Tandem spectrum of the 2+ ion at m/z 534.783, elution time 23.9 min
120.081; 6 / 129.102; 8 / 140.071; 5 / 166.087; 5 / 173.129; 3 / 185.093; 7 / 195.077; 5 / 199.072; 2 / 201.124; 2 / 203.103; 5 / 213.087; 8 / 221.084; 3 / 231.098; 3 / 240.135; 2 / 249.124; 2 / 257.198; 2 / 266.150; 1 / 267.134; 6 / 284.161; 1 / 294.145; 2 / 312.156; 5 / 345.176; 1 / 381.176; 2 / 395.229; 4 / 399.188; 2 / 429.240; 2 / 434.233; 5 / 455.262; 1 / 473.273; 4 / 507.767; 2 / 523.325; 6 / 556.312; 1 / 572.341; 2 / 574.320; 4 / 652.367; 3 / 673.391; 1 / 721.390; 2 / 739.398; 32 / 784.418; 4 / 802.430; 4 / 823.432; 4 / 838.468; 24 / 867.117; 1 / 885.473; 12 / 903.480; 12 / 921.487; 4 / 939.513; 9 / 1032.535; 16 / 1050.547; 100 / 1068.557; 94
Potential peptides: {"ETVSEKKTF": "99%"}
Intensity explained: 58%; Bonds covered: 8 of 8; Source protein: N-acetyltransferase ESCO2 (ESCO2, Q56NI9); Residues: 247-255; Species: Homo sapiens; Order not fixed by the main ion series: none
Peak identities: {"precursor": 1068.557, "y(6)": 739.398, "y(7)": 838.468, "b(8)-H2O": 885.473, "b(8)": 903.480, "y(8)": 939.513, "b(2)-H2O": 213.087, "y(2)": 267.134, "F immonium": 120.081, "y(4)": 523.325, "y(1)": 166.087, "b(3)-H2O": 312.156, "a(2)": 203.103, "b(7)-H2O": 784.418, "y(3)": 395.229, "b(7)": 802.430, "int. SEKK": 473.273, "b(2)": 231.098, "y(5)": 652.367, "y(2)-H2O": 249.124, "y(6)-H2O": 721.390, "b(4)-H2O": 399.188, "int. SEK": 345.176}

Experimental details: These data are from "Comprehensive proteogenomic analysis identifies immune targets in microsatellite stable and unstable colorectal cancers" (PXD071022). The sample comes from Homo sapiens. Conditions of this sample: material: primary tumor tissue (large intestine); clinical group: colorectal adenocarcinoma; extract: HLA class I peptides (W6/32 immunoprecipitation). Enzyme: none (no digestion step). Tandem mass spectra were obtained on Orbitrap Ascend.